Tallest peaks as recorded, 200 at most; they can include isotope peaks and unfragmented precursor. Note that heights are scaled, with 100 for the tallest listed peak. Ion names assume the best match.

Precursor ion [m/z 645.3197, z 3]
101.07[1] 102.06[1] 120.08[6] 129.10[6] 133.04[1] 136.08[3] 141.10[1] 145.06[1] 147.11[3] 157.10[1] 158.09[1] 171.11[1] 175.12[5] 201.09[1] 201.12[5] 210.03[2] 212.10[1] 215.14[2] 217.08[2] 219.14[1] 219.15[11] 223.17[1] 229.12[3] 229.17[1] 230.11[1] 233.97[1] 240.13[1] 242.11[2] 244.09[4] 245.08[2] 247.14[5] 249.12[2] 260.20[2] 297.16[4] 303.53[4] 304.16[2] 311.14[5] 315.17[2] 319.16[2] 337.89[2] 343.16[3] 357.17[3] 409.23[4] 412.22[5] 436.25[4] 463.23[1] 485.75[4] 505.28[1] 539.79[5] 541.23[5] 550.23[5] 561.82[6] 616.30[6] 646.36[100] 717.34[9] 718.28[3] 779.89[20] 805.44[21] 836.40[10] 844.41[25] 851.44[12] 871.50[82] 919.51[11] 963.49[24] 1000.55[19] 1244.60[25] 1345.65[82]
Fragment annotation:
101.07 → Q immonium
102.06 → E immonium
120.08 → F immonium
129.10 → int. GV-CO
157.10 → int. GV
158.09 → y1-NH3
175.12 → y1
201.12 → int. VT
217.08 → int. TD
219.15 → a2
244.09 → int. EGG
245.08 → int. DE
247.14 → b2
315.17 → int. GGVT
343.16 → int. EGGV
436.25 → y7^2+
779.89 → y14^2+
844.41 → y15^2+
871.50 → y7
1000.55 → y8
1244.60 → y10
1345.65 → y11
Plausible peptides: {"VFEGGVTDEEPTKEQLR": 0.90}
Mods: none | Matched intensity: 52% | Backbone bonds with an ion: 7 of 16 | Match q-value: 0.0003 | Organism: Chlamydomonas reinhardtii | Precursor neutral mass: 1932.937 Da

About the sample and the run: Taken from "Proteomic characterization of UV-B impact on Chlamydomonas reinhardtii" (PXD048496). The sample under study is from Chlamydomonas reinhardtii. Experimental condition: material: cells, membrane-enriched pellet; treatment: UV-B; time: 16 h; medium: High Salt Medium. The digestion used trypsin. Recorded on Q Exactive HF.